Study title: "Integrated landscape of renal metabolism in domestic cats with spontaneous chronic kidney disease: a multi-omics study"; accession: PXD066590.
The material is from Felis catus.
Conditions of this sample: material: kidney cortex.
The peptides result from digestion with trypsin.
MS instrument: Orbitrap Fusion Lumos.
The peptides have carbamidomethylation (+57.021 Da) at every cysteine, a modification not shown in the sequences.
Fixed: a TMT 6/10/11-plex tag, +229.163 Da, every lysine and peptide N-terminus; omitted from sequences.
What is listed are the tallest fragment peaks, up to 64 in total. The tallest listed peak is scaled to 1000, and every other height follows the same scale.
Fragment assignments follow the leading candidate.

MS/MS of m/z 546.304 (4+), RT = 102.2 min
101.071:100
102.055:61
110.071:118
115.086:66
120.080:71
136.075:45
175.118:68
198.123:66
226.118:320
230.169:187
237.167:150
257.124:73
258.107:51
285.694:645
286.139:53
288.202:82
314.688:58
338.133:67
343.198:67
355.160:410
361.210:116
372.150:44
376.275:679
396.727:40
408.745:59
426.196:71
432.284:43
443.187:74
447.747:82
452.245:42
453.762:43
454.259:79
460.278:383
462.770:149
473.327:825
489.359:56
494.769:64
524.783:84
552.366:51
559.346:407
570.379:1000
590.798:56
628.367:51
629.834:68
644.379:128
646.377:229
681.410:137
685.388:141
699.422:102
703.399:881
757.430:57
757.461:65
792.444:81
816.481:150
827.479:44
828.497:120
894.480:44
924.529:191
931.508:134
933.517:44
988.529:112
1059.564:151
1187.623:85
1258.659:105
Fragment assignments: 376.28 = y1+ +K; 473.33 = y2+ +P; 237.17 = y2++; 570.38 = y3+ +P; 285.69 = y3++; 699.42 = y4+ +E; 827.48 = y5+ +Q; 924.53 = y6+ +P; 462.77 = y6++; 361.21 = b1+ +M; 460.28 = b2+ +V; 559.35 = b3+ +V; 646.38 = b4+ +S; 703.40 = b5+ +G; 816.48 = b6+ +L; 931.51 = b7+ +D; 988.53 = b8+ +G; 1059.56 = b9+ +A; 1187.62 = b10+ +Q; 1258.66 = b11+ +A; 552.37 = y3-H2O+; 681.41 = y4-H2O+; 453.76 = y6-H2O++; 454.26 = y6-NH3++; 628.37 = b4-H2O+; 685.39 = b5-H2O+; 432.28 = a2+; 198.12 = int(PQ-CO); 226.12 = int(PQ); 257.12 = int(GAQ); 258.11 = int(QE); 286.14 = int(GLD); 343.20 = int(VVSG); 355.16 = int(PQE); 372.15 = int(DGAQ); 426.20 = int(APQE); 101.07 = imm(Q); 102.06 = imm(E); 230.17 = cleaved tag
Putative IDs:
1. MVVSGLDGAQAPQEPPK: 99%
Matched intensity: 83%
Species: Felis catus
Precursor neutral mass: 2181.187 Da